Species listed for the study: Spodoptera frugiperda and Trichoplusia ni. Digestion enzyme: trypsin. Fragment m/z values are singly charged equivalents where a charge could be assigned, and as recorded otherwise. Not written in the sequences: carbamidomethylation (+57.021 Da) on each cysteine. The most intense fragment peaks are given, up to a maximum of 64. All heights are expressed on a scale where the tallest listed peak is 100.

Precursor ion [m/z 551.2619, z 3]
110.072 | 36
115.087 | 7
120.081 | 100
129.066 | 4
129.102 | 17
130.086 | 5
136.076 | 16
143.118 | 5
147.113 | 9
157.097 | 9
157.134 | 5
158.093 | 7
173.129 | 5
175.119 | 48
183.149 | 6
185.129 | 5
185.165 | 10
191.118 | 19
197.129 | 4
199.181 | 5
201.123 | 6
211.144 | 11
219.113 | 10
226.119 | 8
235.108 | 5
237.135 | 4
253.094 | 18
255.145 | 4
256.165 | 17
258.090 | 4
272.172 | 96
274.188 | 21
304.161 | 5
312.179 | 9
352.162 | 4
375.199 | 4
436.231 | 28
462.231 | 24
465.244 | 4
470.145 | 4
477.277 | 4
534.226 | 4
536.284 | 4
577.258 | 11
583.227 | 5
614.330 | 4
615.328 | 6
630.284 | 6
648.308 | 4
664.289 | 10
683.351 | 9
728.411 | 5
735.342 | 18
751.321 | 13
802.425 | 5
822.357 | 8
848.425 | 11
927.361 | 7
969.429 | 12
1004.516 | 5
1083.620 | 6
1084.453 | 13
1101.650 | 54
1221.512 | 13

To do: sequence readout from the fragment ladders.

The precursor ion at m/z 551.2619 carries charge 3+, so its neutral mass is 1650.764 Da.

y ladder from the C-terminus, baseline water + proton = 19.018:
y1 175.119: +156.101 = R
y2 304.161: +129.042 = E
y3 375.199: +71.038 = A
y4 462.231: +87.032 = S
y5 577.258: +115.027 = D
y6 664.289: +87.031 = S
y7 751.321: +87.032 = S
y8 822.357: +71.036 = A
y9 969.429: +147.072 = F
y10 1084.453: +115.024 = D
y11 1221.512: +137.059 = H
Interval from the last y ion to the full peptide (MH+): 430.26 = an unassigned stretch

b ladder as read from the N-terminus, with a proton (1.007) as the base:
b2 219.113: +218.106 = a gap consistent with A + F
b? 683.351: +464.238 = an unassigned stretch

Joining the ladders at b 219.113 and y 1221.512: 212.15 = a gap consistent with L/I + V

The steps fix [218.106][212.15]HDFASSDSAER, where a mass stands for residues that they leave open.

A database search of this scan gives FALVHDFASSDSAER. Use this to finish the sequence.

218.106: FA, 218.106 by calculation
212.15: LV, 212.152 by calculation
Total: 1650.764 Da calculated, 1650.764 Da from the precursor.

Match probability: 0.99
Ions assigned: immonium H (110.072); immonium F (120.081); int(AL-CO) (157.134); y1-NH3 (158.093); y1 (175.119); int(AL) (185.129); a2 (191.118); b2 (219.113); int(VH) (237.135); int(HD) (253.094); y2 (304.161); int(VHD) (352.162); y3 (375.199); y4 (462.231); int(LVHD) (465.244); y5 (577.258); b12-H2O++ (630.284); y6 (664.289); b6 (683.351); y7 (751.321); y8 (822.357); y9 (969.429); y10 (1084.453); y11 (1221.512)